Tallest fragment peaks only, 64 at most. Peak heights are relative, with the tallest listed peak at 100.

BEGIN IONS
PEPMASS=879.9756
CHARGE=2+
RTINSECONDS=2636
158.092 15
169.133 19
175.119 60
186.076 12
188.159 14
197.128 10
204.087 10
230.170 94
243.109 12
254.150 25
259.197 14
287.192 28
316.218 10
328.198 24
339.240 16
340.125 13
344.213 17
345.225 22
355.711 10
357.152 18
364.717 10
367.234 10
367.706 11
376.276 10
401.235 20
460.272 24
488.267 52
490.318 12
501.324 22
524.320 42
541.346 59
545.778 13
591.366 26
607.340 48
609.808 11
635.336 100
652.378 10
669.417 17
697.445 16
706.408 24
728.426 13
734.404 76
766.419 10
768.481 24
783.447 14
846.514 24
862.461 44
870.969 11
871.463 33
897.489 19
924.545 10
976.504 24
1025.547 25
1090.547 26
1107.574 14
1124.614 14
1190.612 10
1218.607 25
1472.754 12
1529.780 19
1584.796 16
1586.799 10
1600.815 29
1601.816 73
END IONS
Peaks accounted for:
158.09 → y1-17
169.13 → internal PV-28
175.12 → y1
197.13 → internal PV
230.17 → intact tag
243.11 → internal QN
254.15 → internal PVG
259.20 → a1
287.19 → b1
316.22 → a2
328.20 → y3-17
344.21 → b2
345.23 → y3
357.15 → internal QNN
367.23 → internal PVGL
401.24 → b3
460.27 → a4
488.27 → b4
524.32 → y5-17
541.35 → y5
607.34 → a5
635.34 → b5
652.38 → y6-17
706.41 → a6
734.40 → b6
766.42 → y7-17
783.45 → y7
862.46 → b7
870.97 → prec-18^2
871.46 → prec-17^2
897.49 → y8
976.50 → b8
1025.55 → y9
1090.55 → b9
1124.61 → y10
1190.61 → a10
1218.61 → b10
1472.75 → y14
Sequence: [TMT6plex]-GGGSFVQNNQPVGLR
Estimated confidence: 99%
Elemental formula: C73[13C]4H124N23[15N]O23
Monoisotopic mass: 1757.9376 Da
Precursor error: -0.5 ppm
Intensity explained: 71%
Backbone bonds with an ion: 12 of 14
Protein match: Kinesin-1 heavy chain (Kif5b, Q61768)
Protein positions: 942-956
Precursor neutral mass: 1757.937 Da

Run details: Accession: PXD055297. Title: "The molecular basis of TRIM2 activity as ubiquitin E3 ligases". Species in the dataset: Homo sapiens and Mus musculus. Sample conditions: method: TMT isobaric labelling, high pH reversed-phase fractionation, nanoLC-MS/MS DDA; fraction: fraction 10. Digestion enzyme: trypsin. Which fragmentation method? HCD.